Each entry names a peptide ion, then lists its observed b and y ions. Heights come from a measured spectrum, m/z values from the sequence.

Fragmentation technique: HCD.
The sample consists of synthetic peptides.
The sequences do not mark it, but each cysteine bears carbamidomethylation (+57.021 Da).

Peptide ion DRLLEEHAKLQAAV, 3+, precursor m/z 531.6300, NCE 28
118.086 481 y1
189.123 378 y2
260.160 52 y3
272.135 26 b2
385.219 22 b3
419.251 152 y8++
447.227 338 b7++
482.746 145 b8++
483.772 184 y9++
498.303 67 b4
546.793 167 b9++
603.336 151 b10++
627.346 277 b5
629.398 58 y6
667.365 341 b11++
700.435 150 y7
702.883 883 b12++
738.402 999 b13++
756.389 246 b6
837.494 23 y8
893.448 39 b7
964.485 75 b8

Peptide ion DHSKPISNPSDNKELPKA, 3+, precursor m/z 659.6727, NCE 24
218.150 113 y2
253.093 999 b2
315.203 882 y3
340.125 197 b3
400.237 205 y7++
428.287 155 y4
440.220 160 b8++
468.220 232 b4
488.746 129 b9++
532.262 261 b10++
549.793 897 y10++
589.775 206 b11++
606.815 380 y11++
710.844 148 b13++
755.399 990 y14++
775.366 418 b14++
799.467 136 y7
819.446 268 y15++
831.908 933 b15++
862.963 995 y16++
879.432 369 b8
880.434 214 b16++
914.494 167 y8
1001.526 119 y9
1098.579 237 y10

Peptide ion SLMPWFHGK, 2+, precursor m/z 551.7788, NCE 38
147.113 297 y1
201.123 999 b2
204.134 208 y2
341.193 840 y3
386.200 369 y6++
488.262 474 y4
674.341 332 y5
771.394 879 y6
902.434 121 y7